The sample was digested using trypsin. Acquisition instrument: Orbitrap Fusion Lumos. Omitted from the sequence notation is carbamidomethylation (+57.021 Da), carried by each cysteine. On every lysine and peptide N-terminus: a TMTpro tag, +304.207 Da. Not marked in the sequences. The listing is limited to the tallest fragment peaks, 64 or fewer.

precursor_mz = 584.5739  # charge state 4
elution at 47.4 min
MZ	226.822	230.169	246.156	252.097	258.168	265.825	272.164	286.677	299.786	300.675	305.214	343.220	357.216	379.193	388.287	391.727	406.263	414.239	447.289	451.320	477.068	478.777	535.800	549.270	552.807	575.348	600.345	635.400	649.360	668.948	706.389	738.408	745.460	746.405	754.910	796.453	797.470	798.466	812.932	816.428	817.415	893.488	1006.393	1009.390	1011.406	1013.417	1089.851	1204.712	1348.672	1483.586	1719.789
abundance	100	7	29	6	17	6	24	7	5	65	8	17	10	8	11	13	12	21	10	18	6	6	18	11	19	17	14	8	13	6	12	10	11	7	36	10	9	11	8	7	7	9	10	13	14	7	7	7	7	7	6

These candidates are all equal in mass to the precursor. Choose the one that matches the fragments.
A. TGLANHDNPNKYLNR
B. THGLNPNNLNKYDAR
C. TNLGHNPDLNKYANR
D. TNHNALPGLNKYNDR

B: THGLNPNNLNKYDAR. Matched b and y fragment ions: 1 for A, 12 for B, 4 for C and 1 for D.

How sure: secure
Identified fragments: {"246.156": "y2+", "272.164": "b2++", "300.675": "b3++", "305.214": "tag ion", "357.216": "b4++", "406.263": "b1+", "414.239": "b5++", "478.777": "y5++", "535.800": "y6++", "600.345": "b3+", "649.360": "y8++", "706.389": "y9++", "746.405": "y10-NH3++", "754.910": "y10++"}